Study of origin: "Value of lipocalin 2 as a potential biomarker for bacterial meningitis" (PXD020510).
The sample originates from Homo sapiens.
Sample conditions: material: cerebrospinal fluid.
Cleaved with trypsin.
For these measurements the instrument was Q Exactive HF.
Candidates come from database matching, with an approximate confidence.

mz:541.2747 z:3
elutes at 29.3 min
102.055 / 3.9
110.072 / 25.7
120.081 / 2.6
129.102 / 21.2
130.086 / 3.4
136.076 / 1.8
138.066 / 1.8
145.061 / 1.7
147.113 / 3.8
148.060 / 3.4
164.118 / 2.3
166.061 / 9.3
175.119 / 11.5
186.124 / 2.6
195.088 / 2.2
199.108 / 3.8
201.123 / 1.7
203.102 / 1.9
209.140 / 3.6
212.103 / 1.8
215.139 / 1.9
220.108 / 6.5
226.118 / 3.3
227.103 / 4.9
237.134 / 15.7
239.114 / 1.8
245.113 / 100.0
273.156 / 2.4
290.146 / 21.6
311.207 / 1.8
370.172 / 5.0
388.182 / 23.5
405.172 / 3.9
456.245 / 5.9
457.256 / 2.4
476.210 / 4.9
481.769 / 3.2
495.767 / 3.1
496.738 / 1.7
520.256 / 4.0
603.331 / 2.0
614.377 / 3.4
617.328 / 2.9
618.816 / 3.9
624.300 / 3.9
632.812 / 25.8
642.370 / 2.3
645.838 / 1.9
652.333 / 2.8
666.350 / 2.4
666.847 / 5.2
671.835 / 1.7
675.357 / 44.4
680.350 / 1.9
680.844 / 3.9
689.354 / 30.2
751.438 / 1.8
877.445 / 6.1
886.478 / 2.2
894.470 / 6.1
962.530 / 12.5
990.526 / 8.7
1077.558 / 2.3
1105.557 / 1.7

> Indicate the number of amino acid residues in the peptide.
Its length is 15 residues.

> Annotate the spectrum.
[(148.060, "y1"), (245.113, "y2"), (886.478, "y8"), (145.061, "b2"), (273.156, "b3"), (388.182, "b4"), (520.256, "b9++"), (632.812, "b12++"), (689.354, "b13++"), (227.103, "y2-H2O"), (370.172, "b4-H2O"), (624.300, "b12-NH3++"), (680.350, "b13-H2O++"), (680.844, "b13-NH3++"), (186.124, "int(GK)"), (212.103, "int(PN)"), (226.118, "int(PAG)"), (652.333, "int(PNHFR)"), (102.055, "immonium E"), (110.072, "immonium H"), (120.081, "immonium F")]

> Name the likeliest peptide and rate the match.
#1 SGKDPNHFRPAGLPE (confidence 99%)

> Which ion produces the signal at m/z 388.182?
m/z 388.182: b4, the first 4 residues (SGKD), charge 1+.

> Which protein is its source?
Serum amyloid A-1 protein (SAA1, P0DJI8), residues 106 to 120.